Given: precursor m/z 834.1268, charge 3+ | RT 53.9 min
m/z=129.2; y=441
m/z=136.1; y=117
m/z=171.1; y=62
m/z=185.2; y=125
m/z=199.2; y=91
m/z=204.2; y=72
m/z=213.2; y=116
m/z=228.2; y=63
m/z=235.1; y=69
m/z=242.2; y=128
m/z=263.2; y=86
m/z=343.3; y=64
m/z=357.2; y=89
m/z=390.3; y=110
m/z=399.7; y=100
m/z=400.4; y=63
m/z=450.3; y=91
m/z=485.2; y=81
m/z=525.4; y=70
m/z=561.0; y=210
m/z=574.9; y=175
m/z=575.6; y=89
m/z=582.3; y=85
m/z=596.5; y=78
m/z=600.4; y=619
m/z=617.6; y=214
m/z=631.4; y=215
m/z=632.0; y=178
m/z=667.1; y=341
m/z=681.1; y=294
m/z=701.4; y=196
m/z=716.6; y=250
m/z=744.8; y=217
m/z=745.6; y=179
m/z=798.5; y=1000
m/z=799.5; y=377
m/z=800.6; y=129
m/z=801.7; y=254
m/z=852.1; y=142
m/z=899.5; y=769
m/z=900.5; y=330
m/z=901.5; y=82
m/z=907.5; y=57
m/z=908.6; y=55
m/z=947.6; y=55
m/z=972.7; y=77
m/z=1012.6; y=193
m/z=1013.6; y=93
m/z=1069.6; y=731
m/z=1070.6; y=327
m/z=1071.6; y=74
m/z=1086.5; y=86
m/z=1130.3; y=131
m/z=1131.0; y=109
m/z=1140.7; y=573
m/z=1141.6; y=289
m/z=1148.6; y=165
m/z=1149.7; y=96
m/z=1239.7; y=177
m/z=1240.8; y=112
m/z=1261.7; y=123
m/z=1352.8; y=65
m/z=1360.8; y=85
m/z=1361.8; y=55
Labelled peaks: 204.2: y2 +GK, 390.3: y4 +GE, 600.4: y6 +PL, 798.5: y8 +PT, 399.7: y8++, 899.5: y9 +T, 450.3: y9++, 1012.6: y10 +I, 1069.6: y11 +G, 1140.7: y12 +A, 1239.7: y13 +V, 1352.8: y14 +L, 1130.3: y22++, 242.2: b2 +LK, 357.2: b3 +D, 485.2: b4 +Q, 525.4: b9++, 1148.6: b10 +V, 574.9: b10++, 1261.7: b11 +L, 631.4: b11++, 1360.8: b12 +V, 681.1: b12++, 716.6: b13++ +A, 744.8: b14++ +G, 801.7: b15++ +I, 852.1: b16++ +T, 667.1: b19+++ +PTP, 129.2: y1-H2O, 582.3: y6-H2O, 701.4: y7 or b6, 136.1: immonium Y, 799.5: y8 13C, 1013.6: y10 13C, 1070.6: y11 13C, 1141.6: y12 13C, 1149.7: b10 13C, 1240.8: y13 13C, 1361.8: b12 13C
Plausible peptides:
1. LKDQTDGKYVLVAGITPTPLGEGK, 99%
Modifications: none
Formula: C112H186N28O36
Monoisotopic mass: 2499.3585 Da
Precursor mass error: +0.0 ppm
Matched intensity: 78%
Cleavages seen: 15 of 23
Protein match: Monofunctional C1-tetrahydrofolate synthase, mitochondrial (Mthfd1l, Q3V3R1)
Protein positions: 405-428
Residues the ladder does not order: L1-K2, T5-Y9, P17-T18, G21-E22, G23-K24

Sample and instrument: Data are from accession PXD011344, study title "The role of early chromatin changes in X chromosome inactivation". The sample was sourced from Mus musculus. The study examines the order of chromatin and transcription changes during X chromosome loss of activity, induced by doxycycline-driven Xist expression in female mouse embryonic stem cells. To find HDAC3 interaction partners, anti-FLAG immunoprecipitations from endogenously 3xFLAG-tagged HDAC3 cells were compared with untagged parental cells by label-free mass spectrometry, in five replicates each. Sample conditions: strain: TX1072 female embryonic stem cell line or derived clone; material: embryonic stem cell nuclear extract; extract: anti-FLAG immunoprecipitation, on-bead digest. Protein digestion was performed with trypsin. Instrument: Orbitrap Fusion; fragmentation: HCD. Fragments were measured at unit resolution, so match them within 0.5 m/z.